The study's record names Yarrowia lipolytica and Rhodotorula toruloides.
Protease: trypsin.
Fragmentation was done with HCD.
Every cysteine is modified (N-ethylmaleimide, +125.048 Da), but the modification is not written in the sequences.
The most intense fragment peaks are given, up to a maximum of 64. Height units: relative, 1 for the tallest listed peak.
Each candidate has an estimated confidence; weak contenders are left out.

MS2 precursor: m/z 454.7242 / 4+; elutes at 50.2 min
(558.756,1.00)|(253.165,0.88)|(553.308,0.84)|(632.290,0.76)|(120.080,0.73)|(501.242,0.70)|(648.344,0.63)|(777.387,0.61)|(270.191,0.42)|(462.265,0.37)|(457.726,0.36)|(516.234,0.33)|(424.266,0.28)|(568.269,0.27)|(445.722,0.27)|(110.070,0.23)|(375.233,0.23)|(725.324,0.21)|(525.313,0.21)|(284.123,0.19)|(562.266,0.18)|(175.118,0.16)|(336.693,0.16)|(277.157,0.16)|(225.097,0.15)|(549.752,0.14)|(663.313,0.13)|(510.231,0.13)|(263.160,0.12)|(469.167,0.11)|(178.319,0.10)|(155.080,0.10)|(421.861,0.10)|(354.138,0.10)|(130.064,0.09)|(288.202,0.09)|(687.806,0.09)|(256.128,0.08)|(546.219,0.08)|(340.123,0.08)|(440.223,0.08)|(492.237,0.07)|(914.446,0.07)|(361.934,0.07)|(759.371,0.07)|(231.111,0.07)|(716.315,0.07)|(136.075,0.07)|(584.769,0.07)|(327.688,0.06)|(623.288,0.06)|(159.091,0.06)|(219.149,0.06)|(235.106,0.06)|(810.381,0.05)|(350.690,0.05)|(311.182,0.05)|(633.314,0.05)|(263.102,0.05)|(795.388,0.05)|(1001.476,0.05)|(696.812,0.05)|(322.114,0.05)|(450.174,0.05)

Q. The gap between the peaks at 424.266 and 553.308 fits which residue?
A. They sit 129.042 apart, and that matches glutamate (E) (residue mass 129.043).

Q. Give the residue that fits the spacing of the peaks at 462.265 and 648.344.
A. For a gap of 186.079, the match is tryptophan (W), with residue mass 186.079.

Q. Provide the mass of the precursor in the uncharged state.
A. 1814.868 Da. Working: subtract the proton mass 1.00728 from the m/z, then multiply by 4.

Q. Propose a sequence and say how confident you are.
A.
- LRPGEFDSHEWSSLR | 99%

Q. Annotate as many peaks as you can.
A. 175.118 = y1 | 288.202 = y2 | 375.233 = y3 | 462.265 = y4 | 648.344 = y5 | 777.387 = y6 | 914.446 = y7 | 457.726 = y7++ | 1001.476 = y8 | 501.242 = y8++ | 558.756 = y9++ | 632.290 = y10++ | 421.861 = y10+++ | 696.812 = y11++ | 725.324 = y12++ | 516.234 = y13+++ | 568.269 = y14+++ | 270.191 = b2 | 424.266 = b4 | 553.308 = b5 | 277.157 = b5++ | 350.690 = b6++ | 584.769 = b10++ | 510.231 = b13+++ | 759.371 = y6-H2O | 492.237 = y8-H2O++ | 549.752 = y9-H2O++ | 623.288 = y10-H2O++ | 687.806 = y11-H2O++ | 716.315 = y12-H2O++ | 253.165 = b2-NH3 | 525.313 = a5 | 155.080 = int PG | 225.097 = int SH | 235.106 = int FD-CO | 263.102 = int FD | 284.123 = int PGE | 311.182 = int RPG | 322.114 = int DSH-H2O | 340.123 = int DSH | 354.138 = int SHE | 440.223 = int RPGE | 469.167 = int DSHE | 546.219 = int PGEFD | 110.070 = immonium H | 120.080 = immonium F | 159.091 = immonium W